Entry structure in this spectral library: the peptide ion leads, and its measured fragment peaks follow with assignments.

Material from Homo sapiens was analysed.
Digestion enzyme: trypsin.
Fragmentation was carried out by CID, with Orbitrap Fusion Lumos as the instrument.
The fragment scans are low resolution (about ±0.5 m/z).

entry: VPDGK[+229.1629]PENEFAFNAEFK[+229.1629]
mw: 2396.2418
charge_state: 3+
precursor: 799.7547
mz_values: [837.48,929.35,723.42,1035.55,652.40,541.31,523.30,838.45,984.52,329.23,985.48,726.45,707.72,724.48,1055.57,1056.60,653.35,781.19,836.67,938.43,874.08,865.04,772.67,376.27,524.31,663.50,598.43,829.67,929.96,672.13,1203.57,873.41,698.69,1202.57,542.27,1012.01,788.50,589.67,856.67,615.35,727.43,920.96,1026.66,1120.66,470.19,301.23,699.36,820.46,782.18,767.44,590.35,616.38,230.17,341.15,330.23,476.96,654.52,599.36,1034.91,658.01,773.52,685.33,1085.00,952.44]
intensity_values: [100,88,83,79,76,76,75,73,65,59,54,45,45,44,42,39,38,38,35,35,32,31,30,29,27,26,26,25,24,24,22,22,20,20,20,20,20,18,18,17,17,16,15,14,14,14,14,13,12,11,11,10,10,10,10,10,9,9,9,9,9,9,9,8]
annotation: ["y5",null,"y4",null,"y3",null,"y2",null,"y6",null,null,"b5","b11^2","y4+i","y7",null,"y3+i","b12^2","y12^2","b15^2",null,null,null,"y1","y2+i",null,"b9^2",null,null,"b10^2",null,"b14^2",null,"y8",null,null,null,null,null,null,"b5+i",null,null,null,null,null,null,"y5-NH3",null,null,null,null,null,"a4",null,"b7^2",null,null,null,null,null,null,null,"b7"]
Confidence: very high

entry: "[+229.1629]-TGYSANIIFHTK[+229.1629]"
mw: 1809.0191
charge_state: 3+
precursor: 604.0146
mz_values: [598.36,477.33,823.44,469.01,761.45,824.40,614.40,762.44,376.28,1050.58,936.45,718.29,937.49,478.30,703.43,372.40,827.51,667.92,829.43,1197.60,828.56,615.34,1049.58,298.80,589.58,307.86,525.56,381.44,592.44,406.21,414.50,474.18,596.36,379.18,1196.65,702.72,412.40,646.97,572.40,646.09,653.83,492.09,638.18,438.11,734.46,874.52,588.76,482.87,415.24,696.34,618.36,483.88,429.02,875.54,492.88,407.18,617.31,743.50,709.41,595.20,826.89,377.23,633.19,766.98]
intensity_values: [100,55,37,36,34,31,30,29,26,26,24,24,23,21,20,20,20,20,18,18,18,18,17,17,16,16,15,15,14,13,12,11,10,10,10,10,9,9,9,8,8,8,8,8,8,7,7,7,7,7,6,6,6,6,6,6,6,6,6,5,5,5,5,5]
annotation: ["prec-H2O^3","y2","b6","b7^2","y4",null,"y3",null,"y1",null,"b7","b11^2",null,"y2+i",null,null,null,null,null,null,null,null,"b8",null,null,"y3^2","b8^2","y4^2",null,null,null,null,"y3-H2O",null,"b9",null,"b6^2",null,null,null,null,null,null,null,null,"y5",null,null,null,null,null,null,null,null,null,null,null,"y4-H2O","b5",null,null,"y1+i",null,null]
Confidence: very high